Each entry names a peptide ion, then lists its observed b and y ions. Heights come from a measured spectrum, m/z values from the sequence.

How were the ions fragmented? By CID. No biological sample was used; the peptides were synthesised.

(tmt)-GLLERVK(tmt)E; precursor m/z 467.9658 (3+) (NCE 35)
Peak: 148.060 / 26 y1
Peak: 253.163 / 26 y2 2+
Peak: 287.192 / 53 b1
Peak: 380.748 / 1000 y4 2+
Peak: 399.755 / 290 b5 2+
Peak: 400.276 / 421 b2
Peak: 445.269 / 92 y5 2+
Peak: 449.290 / 105 b6 2+
Peak: 501.811 / 79 y6 2+
Peak: 505.318 / 487 y2
Peak: 513.360 / 474 b3
Peak: 558.353 / 171 y7 2+
Peak: 604.387 / 342 y3
Peak: 627.919 / 92 b7 2+
Peak: 642.402 / 434 b4

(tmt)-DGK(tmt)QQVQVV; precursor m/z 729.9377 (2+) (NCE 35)
Peak: 345.197 / 460 b1
Peak: 444.282 / 20 y4
Peak: 508.300 / 150 b5 2+
Peak: 557.843 / 220 y8 2+
Peak: 572.340 / 10 y5
Peak: 621.864 / 1000 b7 2+
Peak: 671.398 / 620 b8 2+
Peak: 700.399 / 30 y6
Peak: 887.535 / 10 b4
Peak: 1015.594 / 30 b5
Peak: 1114.662 / 630 b6

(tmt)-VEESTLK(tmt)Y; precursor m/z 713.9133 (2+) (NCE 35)
Peak: 329.239 / 130 b1
Peak: 458.281 / 180 b2
Peak: 539.339 / 140 y2
Peak: 587.324 / 200 b3
Peak: 623.376 / 1000 b7 2+
Peak: 652.423 / 90 y3
Peak: 674.356 / 70 b4
Peak: 753.471 / 110 y4
Peak: 775.404 / 80 b5
Peak: 840.503 / 220 y5
Peak: 888.488 / 100 b6
Peak: 969.545 / 210 y6
Peak: 1098.588 / 290 y7

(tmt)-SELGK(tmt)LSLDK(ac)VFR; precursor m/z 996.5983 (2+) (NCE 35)
Peak: 317.202 / 20 b1
Peak: 322.187 / 20 y2
Peak: 421.256 / 20 y3
Peak: 446.245 / 120 b2
Peak: 543.850 / 20 b6 2+
Peak: 559.329 / 60 b3
Peak: 587.366 / 20 b7 2+
Peak: 591.361 / 1000 y4
Peak: 616.350 / 20 b4
Peak: 643.908 / 10 b8 2+
Peak: 688.927 / 40 y9 2+
Peak: 701.421 / 300 b9 2+
Peak: 706.388 / 80 y5
Peak: 717.438 / 60 y10 2+
Peak: 773.980 / 280 y11 2+
Peak: 786.474 / 290 b10 2+
Peak: 819.472 / 50 y6
Peak: 836.008 / 140 b11 2+
Peak: 838.501 / 60 y12 2+
Peak: 906.504 / 200 y7
Peak: 909.542 / 180 b12 2+
Peak: 973.608 / 190 b5
Peak: 1019.588 / 170 y8
Peak: 1086.692 / 150 b6
Peak: 1173.724 / 70 b7
Peak: 1286.808 / 50 b8
Peak: 1376.846 / 30 y9
Peak: 1401.835 / 880 b9
Peak: 1433.868 / 130 y10
Peak: 1546.952 / 90 y11
Peak: 1571.941 / 40 b10
Peak: 1671.009 / 50 b11
Peak: 1675.994 / 30 y12
Peak: 1818.078 / 100 b12

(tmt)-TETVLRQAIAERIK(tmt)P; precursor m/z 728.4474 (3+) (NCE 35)
Peak: 331.218 / 133 b1
Peak: 371.760 / 467 y4 2+
Peak: 460.260 / 467 b2
Peak: 465.285 / 534 b6 2+
Peak: 471.800 / 200 y6 2+
Peak: 473.328 / 534 y2
Peak: 528.342 / 200 y7 2+
Peak: 529.314 / 200 b7 2+
Peak: 561.308 / 200 b3
Peak: 563.861 / 200 y8 2+
Peak: 564.832 / 333 b8 2+
Peak: 586.413 / 400 y3
Peak: 621.374 / 534 b9 2+
Peak: 627.890 / 400 y9 2+
Peak: 656.893 / 800 b10 2+
Peak: 660.377 / 600 b4
Peak: 705.941 / 934 y10 2+
Peak: 721.414 / 200 b11 2+
Peak: 742.514 / 267 y4
Peak: 762.483 / 200 y11 2+
Peak: 773.461 / 267 b5
Peak: 799.465 / 667 b12 2+
Peak: 812.017 / 267 y12 2+
Peak: 856.007 / 267 b13 2+
Peak: 862.541 / 1000 y13 2+
Peak: 871.556 / 133 y5
Peak: 927.062 / 400 y14 2+
Peak: 929.562 / 267 b6
Peak: 942.593 / 200 y6
Peak: 1034.636 / 67 b14 2+
Peak: 1055.677 / 133 y7
Peak: 1126.715 / 133 y8
Peak: 1128.657 / 67 b8
Peak: 1241.741 / 67 b9
Peak: 1254.773 / 267 y9
Peak: 1441.821 / 200 b11